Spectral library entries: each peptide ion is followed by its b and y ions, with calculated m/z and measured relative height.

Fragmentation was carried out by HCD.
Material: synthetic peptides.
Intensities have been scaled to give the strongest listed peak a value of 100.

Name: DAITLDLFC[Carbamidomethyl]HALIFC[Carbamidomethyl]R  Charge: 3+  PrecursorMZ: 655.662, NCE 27
mz 187.071 abund 8 (b2)
mz 300.155 abund 8 (b3)
mz 401.203 abund 5 (b4)
mz 482.218 abund 5 (y3)
mz 538.760 abund 3 (y8++)
mz 595.302 abund 4 (y4)
mz 612.294 abund 7 (y9++)
mz 668.836 abund 8 (y10++)
mz 708.386 abund 4 (y5)
mz 726.350 abund 31 (y11++)
mz 779.423 abund 3 (y6)
mz 782.892 abund 38 (y12++)
mz 833.416 abund 100 (y13++)
mz 889.958 abund 16 (y14++)
mz 916.482 abund 4 (y7)
mz 1076.513 abund 3 (y8)
mz 1223.581 abund 2 (y9)

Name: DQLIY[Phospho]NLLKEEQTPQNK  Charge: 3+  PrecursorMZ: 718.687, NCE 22
mz 147.113 abund 1 (y1)
mz 244.093 abund 48 (b2)
mz 261.156 abund 2 (y2)
mz 357.177 abund 24 (b3)
mz 470.261 abund 8 (b4)
mz 486.267 abund 13 (y4)
mz 551.280 abund 9 (y9++)
mz 587.315 abund 7 (y5)
mz 591.302 abund 2 (b9++)
mz 607.822 abund 3 (y10++)
mz 655.823 abund 3 (b10++)
mz 715.373 abund 7 (y6)
mz 720.345 abund 7 (b11++)
mz 721.386 abund 4 (y12++)
mz 784.374 abund 5 (b12++)
mz 834.898 abund 10 (b13++)
mz 842.901 abund 49 (y13++)
mz 844.416 abund 3 (y7)
mz 899.443 abund 70 (y14++)
mz 940.418 abund 3 (b7)
mz 947.453 abund 5 (b15++)
mz 955.985 abund 100 (y15++)
mz 973.458 abund 4 (y8)
mz 1004.475 abund 2 (b16++)
mz 1053.502 abund 6 (b8)

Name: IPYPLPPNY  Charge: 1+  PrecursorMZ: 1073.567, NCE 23
mz 211.144 abund 1 (b2)
mz 374.207 abund 2 (b3)
mz 471.260 abund 5 (b4)
mz 490.230 abund 100 (y4)
mz 584.344 abund 22 (b5)
mz 681.397 abund 5 (b6)
mz 700.366 abund 34 (y6)
mz 863.430 abund 16 (y7)
mz 892.493 abund 5 (b8)
mz 960.483 abund 8 (y8)

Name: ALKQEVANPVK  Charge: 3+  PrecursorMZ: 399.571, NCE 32
mz 147.113 abund 38 (y1)
mz 172.121 abund 6 (y3++)
mz 185.128 abund 12 (b2)
mz 221.145 abund 1 (b4++)
mz 246.181 abund 16 (y2)
mz 285.666 abund 4 (b5++)
mz 313.223 abund 6 (b3)
mz 335.200 abund 2 (b6++)
mz 343.234 abund 100 (y3)
mz 370.719 abund 1 (b7++)
mz 441.282 abund 16 (b4)
mz 457.277 abund 32 (y4)
mz 506.793 abund 15 (y9++)
mz 528.314 abund 68 (y5)
mz 563.335 abund 3 (y10++)
mz 570.325 abund 46 (b5)
mz 627.382 abund 15 (y6)
mz 669.393 abund 9 (b6)
mz 740.430 abund 3 (b7)
mz 756.425 abund 14 (y7)
mz 854.473 abund 1 (b8)
mz 884.484 abund 15 (y8)

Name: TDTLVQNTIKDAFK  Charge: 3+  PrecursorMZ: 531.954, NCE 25
mz 147.113 abund 2 (y1)
mz 217.082 abund 33 (b2)
mz 318.130 abund 9 (b3)
mz 365.218 abund 4 (y3)
mz 431.214 abund 3 (b4)
mz 468.761 abund 3 (y8++)
mz 530.282 abund 1 (b5)
mz 532.790 abund 16 (y9++)
mz 582.325 abund 61 (y10++)
mz 608.340 abund 2 (y5)
mz 638.867 abund 36 (y11++)
mz 689.390 abund 100 (y12++)
mz 721.424 abund 1 (y6)
mz 746.904 abund 19 (y13++)
mz 822.472 abund 1 (y7)
mz 936.515 abund 2 (y8)
mz 1064.573 abund 4 (y9)

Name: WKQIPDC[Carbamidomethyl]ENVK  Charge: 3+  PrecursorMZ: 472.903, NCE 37
mz 147.113 abund 53 (y1)
mz 158.094 abund 2 (b2++)
mz 222.124 abund 19 (b3++)
mz 246.181 abund 26 (y2)
mz 315.182 abund 48 (b2)
mz 325.152 abund 4 (y5++)
mz 360.224 abund 39 (y3)
mz 431.192 abund 38 (y7++)
mz 443.240 abund 100 (b3)
mz 489.267 abund 27 (y4)
mz 556.324 abund 21 (b4)
mz 649.297 abund 71 (y5)
mz 764.324 abund 70 (y6)
mz 861.377 abund 62 (y7)
mz 974.461 abund 7 (y8)

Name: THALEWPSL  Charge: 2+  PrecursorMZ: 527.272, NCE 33
mz 110.071 abund 4 (immonium H)
mz 132.102 abund 19 (y1)
mz 219.134 abund 18 (y2)
mz 239.114 abund 43 (b2)
mz 310.151 abund 38 (b3)
mz 316.187 abund 67 (y3)
mz 369.682 abund 5 (b6++)
mz 418.208 abund 3 (b7++)
mz 423.235 abund 23 (b4)
mz 461.725 abund 2 (b8++)
mz 502.266 abund 6 (y4)
mz 552.278 abund 88 (b5)
mz 738.357 abund 100 (b6)
mz 922.442 abund 2 (b8)

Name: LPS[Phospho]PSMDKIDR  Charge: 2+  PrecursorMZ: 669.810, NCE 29
mz 175.119 abund 39 (y1)
mz 211.144 abund 19 (b2)
mz 290.146 abund 6 (y2)
mz 378.142 abund 42 (b3)
mz 403.230 abund 5 (y3)
mz 481.242 abund 52 (y8++)
mz 531.325 abund 20 (y4)
mz 613.268 abund 50 (y10++)
mz 646.352 abund 9 (y5)
mz 777.392 abund 20 (y6)
mz 808.295 abund 4 (b7)
mz 864.424 abund 10 (y7)
mz 961.477 abund 100 (y8)
mz 1128.475 abund 12 (y9)
mz 1164.501 abund 12 (b10)

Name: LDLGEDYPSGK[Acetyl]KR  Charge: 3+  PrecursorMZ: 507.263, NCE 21
mz 229.118 abund 23 (b2)
mz 342.202 abund 5 (b3)
mz 357.716 abund 3 (y6++)
mz 399.224 abund 1 (b4)
mz 439.248 abund 7 (y7++)
mz 496.762 abund 10 (y8++)
mz 561.283 abund 13 (y9++)
mz 589.794 abund 73 (y10++)
mz 646.336 abund 100 (y11++)
mz 703.849 abund 45 (y12++)
mz 714.426 abund 4 (y6)
mz 877.489 abund 1 (y7)

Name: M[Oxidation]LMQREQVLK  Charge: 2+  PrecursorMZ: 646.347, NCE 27
mz 147.113 abund 85 (y1)
mz 260.197 abund 92 (y2)
mz 261.127 abund 23 (b2)
mz 359.265 abund 23 (y3)
mz 392.167 abund 15 (b3)
mz 467.218 abund 92 (b7++)
mz 487.324 abund 15 (y4)
mz 516.287 abund 8 (y8++)
mz 516.752 abund 77 (b8++)
mz 573.294 abund 15 (b9++)
mz 805.370 abund 15 (b6)
mz 900.526 abund 15 (y7)
mz 933.428 abund 38 (b7)
mz 1031.567 abund 31 (y8)
mz 1032.496 abund 100 (b8)
mz 1145.581 abund 85 (b9)

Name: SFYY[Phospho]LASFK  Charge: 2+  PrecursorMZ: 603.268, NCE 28
mz 147.113 abund 6 (y1)
mz 235.108 abund 20 (b2)
mz 294.181 abund 4 (y2)
mz 381.213 abund 9 (y3)
mz 398.171 abund 3 (b3)
mz 452.250 abund 12 (y4)
mz 486.217 abund 40 (y7++)
mz 559.752 abund 13 (y8++)
mz 565.334 abund 15 (y5)
mz 641.201 abund 4 (b4)
mz 808.364 abund 39 (y6)
mz 971.427 abund 100 (y7)
mz 1118.496 abund 1 (y8)